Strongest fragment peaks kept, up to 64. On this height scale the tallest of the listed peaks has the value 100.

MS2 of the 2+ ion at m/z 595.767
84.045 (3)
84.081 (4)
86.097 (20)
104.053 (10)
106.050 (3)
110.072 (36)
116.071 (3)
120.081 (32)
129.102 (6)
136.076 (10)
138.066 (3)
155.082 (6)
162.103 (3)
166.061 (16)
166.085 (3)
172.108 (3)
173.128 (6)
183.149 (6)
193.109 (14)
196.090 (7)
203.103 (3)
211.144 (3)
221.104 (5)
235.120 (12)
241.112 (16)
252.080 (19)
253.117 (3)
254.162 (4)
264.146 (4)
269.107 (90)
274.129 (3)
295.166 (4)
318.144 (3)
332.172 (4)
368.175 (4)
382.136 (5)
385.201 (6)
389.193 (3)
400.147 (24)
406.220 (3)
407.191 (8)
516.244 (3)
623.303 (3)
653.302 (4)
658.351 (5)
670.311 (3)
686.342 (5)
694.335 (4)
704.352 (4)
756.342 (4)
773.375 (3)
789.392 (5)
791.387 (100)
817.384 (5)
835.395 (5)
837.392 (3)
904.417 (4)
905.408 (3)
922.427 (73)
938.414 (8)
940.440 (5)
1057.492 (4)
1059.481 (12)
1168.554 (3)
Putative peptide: MHMPRMPGFS - 99%
Modified residues: none
Share of listed intensity explained: 68%
Cleavages seen: 8 of 9
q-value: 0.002
Organism: Homo sapiens
Precursor neutral mass: 1189.519 Da
Annotated peaks: 791.387 is y7; 269.107 is b2; 922.427 is y8; 110.072 is Imm-H; 120.081 is Imm-F; 400.147 is b3; 241.112 is a2; 1059.481 is y9; 104.053 is Imm-M; 938.414 is b8; 407.191 is y4; 385.201 is internal-MPR; 155.082 is internal-PG; 382.136 is b3-H2O; 686.342 is internal-PRMPGF; 254.162 is internal-PR; 694.335 is y6; 653.302 is b5; 904.417 is y8-H2O; 516.244 is internal-MPRM; 905.408 is y8-NH3; 106.050 is y1; 773.375 is y7-H2O; 253.117 is y2; 318.144 is b5-H2O++

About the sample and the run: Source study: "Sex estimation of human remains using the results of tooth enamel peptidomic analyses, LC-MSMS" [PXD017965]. The biological source of the sample is Homo sapiens. The samples were not digested with a protease. The mass spectrometer was Q Exactive.